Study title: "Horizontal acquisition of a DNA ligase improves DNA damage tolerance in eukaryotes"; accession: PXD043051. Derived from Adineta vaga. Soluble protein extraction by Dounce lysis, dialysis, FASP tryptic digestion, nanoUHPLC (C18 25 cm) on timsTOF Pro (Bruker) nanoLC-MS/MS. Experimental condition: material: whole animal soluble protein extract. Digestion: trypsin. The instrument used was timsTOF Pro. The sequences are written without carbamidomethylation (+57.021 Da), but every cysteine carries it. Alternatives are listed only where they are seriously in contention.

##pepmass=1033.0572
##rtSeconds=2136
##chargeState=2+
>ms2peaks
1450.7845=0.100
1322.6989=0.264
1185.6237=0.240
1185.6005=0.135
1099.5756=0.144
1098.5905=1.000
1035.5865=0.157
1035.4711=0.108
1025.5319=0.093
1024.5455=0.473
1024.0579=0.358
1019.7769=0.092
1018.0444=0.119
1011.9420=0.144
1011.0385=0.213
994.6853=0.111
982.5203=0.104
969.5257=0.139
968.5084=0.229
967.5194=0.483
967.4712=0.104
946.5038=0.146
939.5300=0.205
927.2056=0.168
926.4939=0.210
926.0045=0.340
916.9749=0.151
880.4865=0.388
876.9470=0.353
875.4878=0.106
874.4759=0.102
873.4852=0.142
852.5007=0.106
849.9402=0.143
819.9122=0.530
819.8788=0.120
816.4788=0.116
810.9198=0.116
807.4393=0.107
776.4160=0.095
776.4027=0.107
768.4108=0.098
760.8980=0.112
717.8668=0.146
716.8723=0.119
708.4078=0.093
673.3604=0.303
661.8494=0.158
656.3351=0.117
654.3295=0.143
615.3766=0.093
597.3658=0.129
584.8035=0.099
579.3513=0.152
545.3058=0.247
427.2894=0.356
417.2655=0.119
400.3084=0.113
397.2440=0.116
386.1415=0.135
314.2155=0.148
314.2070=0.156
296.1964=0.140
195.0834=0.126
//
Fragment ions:
- 296.1964: b3-H2O
- 314.2070: b3
- 427.2894: b4
- 545.3058: y4
- 584.8035: y10-NH3 2+
- 597.3658: b6-H2O
- 615.3766: b6
- 656.3351: y5-NH3
- 661.8494: y11 2+
- 673.3604: y5
- 716.8723: y12-H2O 2+
- 760.8980: b14 2+
- 776.4027: y13 2+
- 810.9198: y14-H2O 2+
- 819.9122: y14 2+
- 873.4852: y7
- 880.4865: b8
- 916.9749: y16-H2O 2+
- 926.0045: y16 2+
- 939.5300: a9
- 967.5194: b9
- 982.5203: y17 2+
- 1024.0579: precursor-H2O 2+
- 1024.5455: precursor-NH3 2+
- 1098.5905: y9
- 1185.6237: y10
- 1322.6989: y11
Best candidate: TIVISTQHSPQVTQEQLR
Match probability: 99%
PTMs: none; Molecular formula: C88H149N27O30; Bonds covered: 12 of 17; Neutral mass: 2064.100 Da; Residues whose order the peaks leave open: P10-Q11, V12-T13, E15-R18